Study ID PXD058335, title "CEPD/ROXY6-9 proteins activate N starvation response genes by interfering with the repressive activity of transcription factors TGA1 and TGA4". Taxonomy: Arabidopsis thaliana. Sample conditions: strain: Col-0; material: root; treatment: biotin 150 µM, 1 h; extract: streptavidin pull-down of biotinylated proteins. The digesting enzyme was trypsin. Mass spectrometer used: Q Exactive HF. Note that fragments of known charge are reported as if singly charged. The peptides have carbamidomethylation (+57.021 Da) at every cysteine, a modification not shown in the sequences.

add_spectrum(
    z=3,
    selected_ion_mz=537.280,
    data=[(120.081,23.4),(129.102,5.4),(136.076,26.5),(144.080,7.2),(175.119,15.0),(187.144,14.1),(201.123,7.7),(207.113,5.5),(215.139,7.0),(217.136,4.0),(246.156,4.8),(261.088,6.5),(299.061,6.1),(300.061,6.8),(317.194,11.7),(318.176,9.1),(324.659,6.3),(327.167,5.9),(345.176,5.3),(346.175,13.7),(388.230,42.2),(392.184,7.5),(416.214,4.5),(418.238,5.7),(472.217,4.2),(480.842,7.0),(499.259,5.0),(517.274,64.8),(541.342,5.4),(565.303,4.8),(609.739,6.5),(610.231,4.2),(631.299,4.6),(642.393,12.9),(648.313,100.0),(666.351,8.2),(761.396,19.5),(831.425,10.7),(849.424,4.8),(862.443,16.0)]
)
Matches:
1) LSYLS[Formyl]GVTIMEAAAR - 0.70
Measured neutral mass: 1608.818 Da
Assigned peaks: 175.119 (y1); 246.156 (y2); 317.194 (y3); 388.230 (y4); 517.274 (y5); 648.313 (y6); 324.659 (y6++); 761.396 (y7); 862.443 (y8); 201.123 (b2); 499.259 (y5-H2O); 346.175 (b3-H2O); 831.425 (b8-H2O); 187.144 (internal-TI-CO); 215.139 (internal-TI); 261.088 (internal-ME); 392.184 (internal-YLS[Formyl]); 136.076 (Imm-Y)